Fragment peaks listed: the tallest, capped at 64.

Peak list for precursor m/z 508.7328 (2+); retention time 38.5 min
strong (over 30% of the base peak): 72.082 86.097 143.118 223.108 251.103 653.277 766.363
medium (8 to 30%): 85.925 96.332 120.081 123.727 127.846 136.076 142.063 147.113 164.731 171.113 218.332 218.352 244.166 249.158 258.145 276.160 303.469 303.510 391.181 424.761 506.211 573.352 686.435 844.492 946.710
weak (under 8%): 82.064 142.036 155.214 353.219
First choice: SYIFDDEK (0.99)
Explained intensity: 50%
Backbone bonds with an ion: 6 of 7
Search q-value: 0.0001
Source protein: Protein farnesyltransferase subunit beta (Fntb, Q9VEV7)
Residues: 17-24
Marked peaks: 147.11 -> y1, 276.16 -> y2, 391.18 -> y3, 506.21 -> y4, 653.28 -> y5, 766.36 -> y6, 251.10 -> b2, 258.15 -> y2-H2O, 223.11 -> a2, 86.10 -> immonium L/I, 120.08 -> immonium F, 136.08 -> immonium Y

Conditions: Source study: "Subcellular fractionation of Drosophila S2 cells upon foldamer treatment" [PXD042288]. The biological source of the sample is Drosophila melanogaster. Cells were separated with a subcellular protein fractionation kit with an adapted MNase step, then digested by iST with SP3. Peptides were run on nanoLC C18 with a 50-min gradient and DDA on a Q Exactive HF or Orbitrap Exploris 480. Sample details: material: cultured cells; medium: Schneider's Drosophila medium; time: 48 h. The enzyme used for digestion was trypsin. For these measurements the instrument was Q Exactive HF and fragmentation was done by HCD.